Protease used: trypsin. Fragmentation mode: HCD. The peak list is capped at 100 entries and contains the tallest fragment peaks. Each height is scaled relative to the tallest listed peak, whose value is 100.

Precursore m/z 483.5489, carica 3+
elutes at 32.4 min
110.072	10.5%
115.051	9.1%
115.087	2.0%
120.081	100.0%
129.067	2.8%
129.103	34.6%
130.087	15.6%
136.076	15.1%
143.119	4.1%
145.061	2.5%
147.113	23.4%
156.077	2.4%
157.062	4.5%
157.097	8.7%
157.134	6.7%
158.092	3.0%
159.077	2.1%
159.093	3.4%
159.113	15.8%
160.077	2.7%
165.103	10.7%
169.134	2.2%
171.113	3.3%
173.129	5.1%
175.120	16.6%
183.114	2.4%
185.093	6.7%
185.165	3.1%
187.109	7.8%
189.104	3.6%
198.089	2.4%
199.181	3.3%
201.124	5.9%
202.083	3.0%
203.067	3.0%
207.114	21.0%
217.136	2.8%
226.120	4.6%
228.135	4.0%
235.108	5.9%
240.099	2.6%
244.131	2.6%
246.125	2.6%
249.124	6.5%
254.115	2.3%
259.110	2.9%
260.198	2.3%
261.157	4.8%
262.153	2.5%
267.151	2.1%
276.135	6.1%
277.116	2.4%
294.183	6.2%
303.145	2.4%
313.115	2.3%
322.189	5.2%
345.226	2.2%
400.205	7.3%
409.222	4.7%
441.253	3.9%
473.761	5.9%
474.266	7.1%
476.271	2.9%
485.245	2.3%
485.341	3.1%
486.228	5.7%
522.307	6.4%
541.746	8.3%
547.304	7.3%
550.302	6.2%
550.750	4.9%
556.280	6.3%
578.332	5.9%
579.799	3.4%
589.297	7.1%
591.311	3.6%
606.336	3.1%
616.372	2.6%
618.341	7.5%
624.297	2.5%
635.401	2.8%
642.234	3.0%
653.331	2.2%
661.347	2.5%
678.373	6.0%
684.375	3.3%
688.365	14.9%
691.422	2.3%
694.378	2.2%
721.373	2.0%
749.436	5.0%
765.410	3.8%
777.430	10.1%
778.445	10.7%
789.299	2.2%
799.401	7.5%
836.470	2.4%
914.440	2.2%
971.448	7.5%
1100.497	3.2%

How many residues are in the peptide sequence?
A total of 13 residues.

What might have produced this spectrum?
GGSFEGDDKDFFK (confidence 99%)

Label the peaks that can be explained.
b2 115.051, imm F 120.081, y1-H2O 129.103, y1-NH3 130.087, y1 147.113, b3 202.083, y2 294.183, y6 2+ 400.205, y3 441.253, y8 2+ 486.228, y9-H2O 2+ 541.746, y9 2+ 550.750, y4 556.280, y5 684.375, y6 799.401, y8 971.448, y9 1100.497

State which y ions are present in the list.
y1, y2, y3, y4, y5, y6, y8 and y9.